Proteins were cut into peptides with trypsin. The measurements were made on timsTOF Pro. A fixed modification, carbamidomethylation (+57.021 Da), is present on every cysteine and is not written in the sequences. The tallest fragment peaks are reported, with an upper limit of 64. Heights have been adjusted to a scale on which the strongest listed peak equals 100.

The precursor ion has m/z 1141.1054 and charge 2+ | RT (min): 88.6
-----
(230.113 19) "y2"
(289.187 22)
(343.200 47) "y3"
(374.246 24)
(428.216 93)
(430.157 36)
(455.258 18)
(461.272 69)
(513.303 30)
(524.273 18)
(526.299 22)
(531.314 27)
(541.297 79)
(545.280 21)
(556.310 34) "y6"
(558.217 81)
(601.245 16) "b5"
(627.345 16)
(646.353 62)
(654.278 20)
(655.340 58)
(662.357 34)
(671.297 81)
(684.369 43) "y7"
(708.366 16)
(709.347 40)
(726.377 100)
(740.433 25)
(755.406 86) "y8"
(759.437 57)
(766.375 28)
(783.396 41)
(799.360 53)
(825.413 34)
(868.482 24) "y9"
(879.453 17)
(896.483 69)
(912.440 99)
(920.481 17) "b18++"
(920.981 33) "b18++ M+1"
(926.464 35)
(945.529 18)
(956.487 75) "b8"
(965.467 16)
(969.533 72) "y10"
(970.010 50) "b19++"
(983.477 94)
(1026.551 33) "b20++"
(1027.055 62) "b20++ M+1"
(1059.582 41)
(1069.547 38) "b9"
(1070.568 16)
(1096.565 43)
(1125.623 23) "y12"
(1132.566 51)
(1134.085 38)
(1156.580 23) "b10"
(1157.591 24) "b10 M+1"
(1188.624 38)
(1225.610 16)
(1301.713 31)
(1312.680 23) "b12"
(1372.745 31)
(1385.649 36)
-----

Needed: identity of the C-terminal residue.
It is asparagine (N).

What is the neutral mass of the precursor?
2280.196 Da; that is (m/z − 1.00728) times 2.

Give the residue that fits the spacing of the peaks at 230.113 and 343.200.
The distance between the peaks is 113.087, which fits the residue mass of leucine or isoleucine (L/I), 113.084.

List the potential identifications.
  NDEELNKLLSGVTIAQGGVLPN [confident, 99%]

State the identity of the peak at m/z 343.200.
The ion y3 accounts for m/z 343.200: the last 3 residues (LPN), charge 1+.

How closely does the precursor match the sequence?
The mass error is 0.0 ppm, as the calculated m/z is 1141.1053.